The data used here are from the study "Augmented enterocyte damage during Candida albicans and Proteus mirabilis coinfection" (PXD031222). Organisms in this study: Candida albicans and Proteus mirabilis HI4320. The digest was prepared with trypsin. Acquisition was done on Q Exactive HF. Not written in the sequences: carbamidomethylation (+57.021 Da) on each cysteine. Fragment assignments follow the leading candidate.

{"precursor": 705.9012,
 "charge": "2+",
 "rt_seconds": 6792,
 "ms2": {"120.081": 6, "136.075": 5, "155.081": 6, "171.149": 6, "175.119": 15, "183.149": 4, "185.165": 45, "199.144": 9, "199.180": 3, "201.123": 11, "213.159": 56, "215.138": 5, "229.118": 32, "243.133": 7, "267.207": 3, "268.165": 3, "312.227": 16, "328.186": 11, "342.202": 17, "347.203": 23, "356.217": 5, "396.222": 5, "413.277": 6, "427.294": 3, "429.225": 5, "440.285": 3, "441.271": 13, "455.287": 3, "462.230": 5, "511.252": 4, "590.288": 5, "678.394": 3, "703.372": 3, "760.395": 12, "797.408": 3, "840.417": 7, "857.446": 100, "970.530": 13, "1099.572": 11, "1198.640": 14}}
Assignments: y1 +R (175.119), y3 +TA (347.203), y4 +D (462.230), y5 +Q (590.288), y6 +I (703.372), y7 +G (760.395), y8 +P (857.446), y8++ (429.225), y9 +L (970.530), y10 +E (1099.572), y11 +V (1198.640), b2 +IV (213.159), b3 +V (312.227), b4 +E (441.271), y8-NH3 (840.417), a2 (185.165), a4 (413.277), internal-PG (155.081), internal-VV-CO (171.149), internal-VV (199.144), internal-VE-CO (201.123), internal-EL-CO (215.138), internal-VE (229.118), internal-EL (243.133), internal-LPG (268.165), internal-VVE (328.186), internal-VEL (342.202), internal-PGIQ (396.222), internal-PGIQD (511.252)
Assignment: IVVELPGIQDTAR
Confidence in the match: 0.99
Lower-ranked matches: none
Formula: C62H107N17O20
Calculated mass: 1409.7878 Da
Bonds covered: 10 of 12
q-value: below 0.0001
Organism: Proteus mirabilis
Order not fixed by the main ion series: I1-V2, T11-A12